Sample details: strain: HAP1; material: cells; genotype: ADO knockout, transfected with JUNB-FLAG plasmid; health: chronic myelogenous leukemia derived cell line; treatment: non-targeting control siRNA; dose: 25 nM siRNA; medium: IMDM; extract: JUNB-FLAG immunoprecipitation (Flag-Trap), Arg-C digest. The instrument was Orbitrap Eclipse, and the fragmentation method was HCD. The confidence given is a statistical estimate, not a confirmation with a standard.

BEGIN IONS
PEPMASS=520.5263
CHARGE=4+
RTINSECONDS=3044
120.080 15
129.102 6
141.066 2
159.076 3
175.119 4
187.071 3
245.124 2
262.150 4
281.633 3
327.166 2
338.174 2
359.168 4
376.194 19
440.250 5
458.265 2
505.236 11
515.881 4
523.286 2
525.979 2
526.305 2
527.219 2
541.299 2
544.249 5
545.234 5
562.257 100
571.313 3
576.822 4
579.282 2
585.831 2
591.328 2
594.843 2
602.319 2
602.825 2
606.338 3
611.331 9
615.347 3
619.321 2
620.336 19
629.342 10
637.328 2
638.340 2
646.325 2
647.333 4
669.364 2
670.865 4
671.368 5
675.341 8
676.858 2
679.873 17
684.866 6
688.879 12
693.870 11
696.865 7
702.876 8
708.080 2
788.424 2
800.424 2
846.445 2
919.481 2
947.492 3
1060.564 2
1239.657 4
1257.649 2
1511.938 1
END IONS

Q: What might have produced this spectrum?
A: ESKLTQVLRDSFIGENSR
Probability: 0.99

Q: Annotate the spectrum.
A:
ion	m/z
y1	175.119
y2	262.150
y3	376.194
y4	505.236
y5	562.257
y5++	281.633
y6	675.341
y6++	338.174
y11++	647.333
y12++	696.865
b4	458.265
b10++	585.831
b11++	629.342
b12++	702.876
y2-NH3	245.124
y3-NH3	359.168
y5-H2O	544.249
y5-NH3	545.234
b3-H2O	327.166
b4-H2O	440.250
b5-H2O	541.299
b10-H2O++	576.822
b11-H2O	1239.657
b11-H2O++	620.336
b12-H2O++	693.870
internal GE-CO	159.076
internal GE	187.071
imm. F	120.080

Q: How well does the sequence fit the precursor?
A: The m/z should be 520.5262 in theory, so the error is +0.2 ppm.

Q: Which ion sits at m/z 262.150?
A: You are looking at y2 at m/z 262.150, which corresponds to the last 2 residues (SR), charge 1+.

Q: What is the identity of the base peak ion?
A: mz=562.257; ion=y5; description=the last 5 residues (GENSR), charge 1+

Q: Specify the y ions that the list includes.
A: y1, y2, y3, y4, y5, y6, y11 and y12.